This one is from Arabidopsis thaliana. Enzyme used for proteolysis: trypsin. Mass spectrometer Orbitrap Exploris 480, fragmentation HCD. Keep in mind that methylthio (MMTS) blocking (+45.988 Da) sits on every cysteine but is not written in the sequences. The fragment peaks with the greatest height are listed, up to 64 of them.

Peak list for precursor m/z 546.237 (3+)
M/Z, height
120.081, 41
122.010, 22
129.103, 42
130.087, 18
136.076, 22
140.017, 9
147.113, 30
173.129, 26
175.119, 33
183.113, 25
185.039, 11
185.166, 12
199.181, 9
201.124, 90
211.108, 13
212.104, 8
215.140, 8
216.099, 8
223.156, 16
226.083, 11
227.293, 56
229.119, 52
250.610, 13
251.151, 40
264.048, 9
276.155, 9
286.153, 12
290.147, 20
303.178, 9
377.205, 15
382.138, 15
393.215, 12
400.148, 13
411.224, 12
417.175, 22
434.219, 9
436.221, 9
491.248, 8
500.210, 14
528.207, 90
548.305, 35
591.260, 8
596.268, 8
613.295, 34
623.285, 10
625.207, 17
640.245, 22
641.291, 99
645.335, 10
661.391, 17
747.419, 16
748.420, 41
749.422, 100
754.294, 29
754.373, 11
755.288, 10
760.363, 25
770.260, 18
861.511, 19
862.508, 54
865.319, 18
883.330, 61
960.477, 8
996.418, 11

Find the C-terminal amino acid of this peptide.
Lysine (K).

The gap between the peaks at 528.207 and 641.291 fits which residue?
Subtraction gives 113.084, which matches the residue mass of leucine or isoleucine (L/I) (113.084).

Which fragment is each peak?
147.113 is y1; 276.155 is y2; 377.205 is y3; 491.248 is y4; 640.245 is y5; 754.294 is y6; 883.330 is y7; 996.418 is y8; 251.151 is b2; 400.148 is b3; 528.207 is b4; 641.291 is b5; 754.373 is b6; 129.103 is y1-H2O; 130.087 is y1-NH3; 865.319 is y7-H2O; 382.138 is b3-H2O; 623.285 is b5-H2O; 223.156 is a2; 500.210 is a4; 613.295 is a5

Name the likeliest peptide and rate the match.
HLCQLIENCNTEK (99%)

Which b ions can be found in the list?
b2, b3, b4, b5 and b6.